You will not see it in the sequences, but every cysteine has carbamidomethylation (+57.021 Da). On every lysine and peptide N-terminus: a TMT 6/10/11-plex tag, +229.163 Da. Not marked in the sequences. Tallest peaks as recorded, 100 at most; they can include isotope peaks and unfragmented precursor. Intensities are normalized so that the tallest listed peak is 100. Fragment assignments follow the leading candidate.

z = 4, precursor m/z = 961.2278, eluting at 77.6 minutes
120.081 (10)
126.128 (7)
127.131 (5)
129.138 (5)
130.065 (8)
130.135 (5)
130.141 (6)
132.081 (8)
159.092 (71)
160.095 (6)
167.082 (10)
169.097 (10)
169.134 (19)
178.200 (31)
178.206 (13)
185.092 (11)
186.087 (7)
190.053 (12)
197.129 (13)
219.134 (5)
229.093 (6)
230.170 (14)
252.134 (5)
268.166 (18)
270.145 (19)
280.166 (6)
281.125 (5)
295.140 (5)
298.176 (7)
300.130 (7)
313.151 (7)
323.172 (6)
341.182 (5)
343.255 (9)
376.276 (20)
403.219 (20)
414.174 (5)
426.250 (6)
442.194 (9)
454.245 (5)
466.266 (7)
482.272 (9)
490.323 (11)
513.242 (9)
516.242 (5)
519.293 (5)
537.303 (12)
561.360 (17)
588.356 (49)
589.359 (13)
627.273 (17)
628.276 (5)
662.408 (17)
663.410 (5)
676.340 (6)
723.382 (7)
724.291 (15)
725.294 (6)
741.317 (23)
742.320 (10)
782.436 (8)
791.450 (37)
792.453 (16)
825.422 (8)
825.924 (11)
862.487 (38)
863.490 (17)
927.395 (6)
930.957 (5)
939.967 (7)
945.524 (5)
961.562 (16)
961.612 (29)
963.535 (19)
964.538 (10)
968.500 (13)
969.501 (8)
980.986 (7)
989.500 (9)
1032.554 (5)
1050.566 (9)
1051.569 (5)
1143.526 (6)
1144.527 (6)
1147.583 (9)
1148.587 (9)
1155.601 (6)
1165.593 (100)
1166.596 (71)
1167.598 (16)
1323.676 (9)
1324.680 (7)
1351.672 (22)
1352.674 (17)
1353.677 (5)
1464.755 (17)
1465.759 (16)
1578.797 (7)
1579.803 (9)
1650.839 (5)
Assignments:
  219.134 y2
  403.219 y4
  1143.526 y11
  343.255 b1
  490.323 b2
  561.360 b3
  662.408 b4
  791.450 b5
  862.487 b6
  963.535 b7
  1050.566 b8
  1165.593 b9
  1351.672 b10
  1464.755 b11
  1578.797 b12
  945.524 b7-H2O
  1032.554 b8-H2O
  1147.583 b9-H2O
  1323.676 a10
  167.082 PS-H2O internal
  169.097 PA internal
  169.134 VP-CO internal
  185.092 PS internal
  186.087 NA internal
  197.129 VP internal
  229.093 NN internal
  252.134 PAT-H2O internal
  268.166 VPA internal
  270.145 PAT internal
  280.166 TPV-H2O internal
  295.140 PSQ-H2O internal
  298.176 TPV internal
  300.130 NAN internal
  313.151 PSQ internal
  414.174 NANN internal
  442.194 PSQE internal
  454.245 PVAW internal
  466.266 PATPV internal
  537.303 PATPVA internal
  627.273 PSQEGQ internal
  120.081 Imm-F
  159.092 Imm-W
  230.170 tag ion
  126.128 reporter ion
  127.131 reporter ion
  129.138 reporter ion
  130.135 reporter ion
  130.141 reporter ion
  160.095 Imm-W M+1
  628.276 PSQEGQ internal M+1
  663.410 b4 M+1
  792.453 b5 M+1
  863.490 b6 M+1
  964.538 b7 M+1
  1051.569 b8 M+1
  1144.527 y11 M+1
  1148.587 b9-H2O M+1
  1166.596 b9 M+1
  1167.598 b9 M+2
  1324.680 a10 M+1
  1352.674 b10 M+1
  1353.677 b10 M+2
  1465.759 b11 M+1
  1579.803 b12 M+1
Suggested sequence: LFATEATSDWLNANNVPATPVAWPSQEGQNPSLS (90%)
Modifications: only the fixed ones
Formula: C168[13C]4H258N43[15N]O56
Calculated mass: 3840.8798 Da
Precursor error: +0.6 ppm
Share of listed intensity explained: 69%
Bonds covered: 15 of 33
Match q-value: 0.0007
Source protein: Carbamoyl-phosphate synthase [ammonia], mitochondrial (Cps1, Q8C196)
Taxon: Mus musculus
Observed mass: 3840.882 Da

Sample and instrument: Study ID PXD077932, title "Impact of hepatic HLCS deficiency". In terms of species, the sample is from Mus musculus. The sample: run type: fraction series; material: liver; genotype: Hlcs floxed; time: 24 h fasted; tmt mix: eGFP-injected control and iCre-injected Hlcs liver knockout; fraction: 8. Protease for the digest: trypsin. Tandem mass spectra were obtained on Orbitrap Fusion Lumos by means of HCD fragmentation.